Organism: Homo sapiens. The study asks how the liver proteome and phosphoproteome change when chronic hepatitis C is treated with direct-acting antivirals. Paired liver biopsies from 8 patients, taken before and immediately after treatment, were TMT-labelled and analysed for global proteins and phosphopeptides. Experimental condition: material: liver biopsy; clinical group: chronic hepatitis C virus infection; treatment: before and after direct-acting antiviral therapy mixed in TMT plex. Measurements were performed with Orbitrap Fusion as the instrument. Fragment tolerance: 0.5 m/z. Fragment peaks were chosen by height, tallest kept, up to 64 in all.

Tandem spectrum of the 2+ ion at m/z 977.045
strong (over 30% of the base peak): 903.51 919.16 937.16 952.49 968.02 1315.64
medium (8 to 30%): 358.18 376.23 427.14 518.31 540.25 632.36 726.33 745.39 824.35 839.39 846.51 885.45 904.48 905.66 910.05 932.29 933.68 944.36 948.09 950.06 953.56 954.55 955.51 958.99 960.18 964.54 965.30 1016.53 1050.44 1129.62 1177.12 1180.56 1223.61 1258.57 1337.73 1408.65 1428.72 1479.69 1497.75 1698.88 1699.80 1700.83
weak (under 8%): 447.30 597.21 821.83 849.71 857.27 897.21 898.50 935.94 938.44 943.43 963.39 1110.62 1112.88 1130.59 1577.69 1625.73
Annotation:
mz,ion
376.23,y1
447.30,y2
518.31,y3
632.36,y4
745.39,y5
846.51,y6
903.51,y7
1016.53,y8
1129.62,y9
1258.57,y10
1315.64,y11
1428.72,y12
358.18,b1
824.35,b5
937.16,b6
1050.44,b7
885.45,y7-H2O
1497.75,y13-H3PO4
427.14,b2-H3PO4
540.25,b3-H3PO4
597.21,b4-H3PO4
726.33,b5-H3PO4
839.39,b6-H3PO4
919.16,b6-H2O
952.49,b7-H3PO4
1110.62,b9-H3PO4
1223.61,b10-H3PO4
1337.73,b11-H3PO4
1408.65,b12-H3PO4
1479.69,b13-H3PO4
1180.56,a9
968.02,prec-H2O²⁺
904.48,y7 iso1
953.56,b7-H3PO4 iso1
1130.59,y9 iso1
What it could be:
1. [+229.1629]-QS[+79.9663]LGELIGTLNAAK[+229.1629] (prob. 99%)
Formula: C77[13C]8H148N19[15N]2O28P
Calculated monoisotopic mass: 1952.0749 Da
Intensity explained: 74%
Bonds covered: 13 of 13
From protein: Triosephosphate isomerase (TPI1, P60174)
Organism: Homo sapiens
Precursor neutral mass: 1952.075 Da